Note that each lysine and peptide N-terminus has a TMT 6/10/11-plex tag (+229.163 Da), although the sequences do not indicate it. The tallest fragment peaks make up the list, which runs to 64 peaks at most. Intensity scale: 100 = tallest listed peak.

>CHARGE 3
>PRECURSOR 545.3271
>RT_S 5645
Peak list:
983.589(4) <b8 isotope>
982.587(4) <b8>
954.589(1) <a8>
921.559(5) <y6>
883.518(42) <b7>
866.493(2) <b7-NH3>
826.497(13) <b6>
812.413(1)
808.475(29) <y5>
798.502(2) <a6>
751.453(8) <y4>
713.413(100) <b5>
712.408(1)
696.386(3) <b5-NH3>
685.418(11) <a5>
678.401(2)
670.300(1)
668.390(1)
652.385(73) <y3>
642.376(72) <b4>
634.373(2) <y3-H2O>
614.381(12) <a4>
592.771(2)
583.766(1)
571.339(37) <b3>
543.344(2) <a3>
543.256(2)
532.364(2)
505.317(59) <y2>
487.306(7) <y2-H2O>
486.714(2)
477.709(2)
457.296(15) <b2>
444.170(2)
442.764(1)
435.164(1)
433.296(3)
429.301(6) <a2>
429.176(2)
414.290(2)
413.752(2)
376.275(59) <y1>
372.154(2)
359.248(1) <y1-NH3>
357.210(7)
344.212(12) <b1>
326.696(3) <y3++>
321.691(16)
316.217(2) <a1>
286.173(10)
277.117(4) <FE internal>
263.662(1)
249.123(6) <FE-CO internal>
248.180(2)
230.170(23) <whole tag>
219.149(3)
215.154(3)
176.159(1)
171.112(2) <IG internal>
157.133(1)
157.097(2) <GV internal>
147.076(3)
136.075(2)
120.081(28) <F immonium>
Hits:
#1 NINAAIGVFEK | 0.99
PTMs: only the fixed ones; Error: -0.6 ppm; Intensity explained: 89%; Species: Drosophila melanogaster; Order not fixed by the main ion series: none

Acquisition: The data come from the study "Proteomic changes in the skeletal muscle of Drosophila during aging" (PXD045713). Sample organism: Drosophila melanogaster. Protein cleavage by trypsin. Run on Orbitrap Fusion, fragmented with HCD.